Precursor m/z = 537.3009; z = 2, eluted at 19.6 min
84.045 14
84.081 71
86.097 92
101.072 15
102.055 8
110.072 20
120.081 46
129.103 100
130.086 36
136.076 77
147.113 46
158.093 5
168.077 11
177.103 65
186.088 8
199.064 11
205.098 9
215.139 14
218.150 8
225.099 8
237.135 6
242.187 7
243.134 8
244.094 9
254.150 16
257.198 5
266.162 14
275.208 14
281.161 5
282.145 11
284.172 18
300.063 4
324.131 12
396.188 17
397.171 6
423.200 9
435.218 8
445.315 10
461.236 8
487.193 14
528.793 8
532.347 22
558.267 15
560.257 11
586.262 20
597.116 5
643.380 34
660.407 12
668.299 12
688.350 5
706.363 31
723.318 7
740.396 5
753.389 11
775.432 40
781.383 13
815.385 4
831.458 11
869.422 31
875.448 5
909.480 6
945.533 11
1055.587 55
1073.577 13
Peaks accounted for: 147.113 is y1 +K; 275.208 is y2 +K; 445.315 is y4 +GL; 532.347 is y5 +S; 660.407 is y6 +Q; 775.432 is y7 +D; 945.533 is y9 +GI; 186.088 is b2 +QG; 129.103 is y1-H2O; 130.086 is y1-NH3; 257.198 is y2-H2O; 643.380 is y6-NH3; 168.077 is b2-H2O; 281.161 is b3-H2O; 282.145 is b3-NH3; 396.188 is b4-H2O; 397.171 is b4-NH3; 668.299 is b7-H2O; 781.383 is b8-H2O; 909.480 is b9-H2O; 101.072 is a1; 158.093 is a2; 528.793 is precursor-NH3 2+; 84.045 is imm(Q-NH3); 84.081 is imm(K-NH3); 86.097 is imm(L/I)
Best hit: QGIDQSGLKK - very high
Mods: none; Error: -0.4 ppm; Cleavages seen: 8 of 9; Protein: Glutamyl-tRNA(Gln) amidotransferase subunit C (gatC, A0A0B7GSW9); Observed mass: 1072.587 Da; Residues whose order the peaks leave open: G7-L8

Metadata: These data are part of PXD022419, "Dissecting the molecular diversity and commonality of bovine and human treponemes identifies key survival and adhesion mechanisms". Experimental condition: organism: Treponema phagedenis; material: cell pellet. Protease: trypsin. Source instrument: Q Exactive.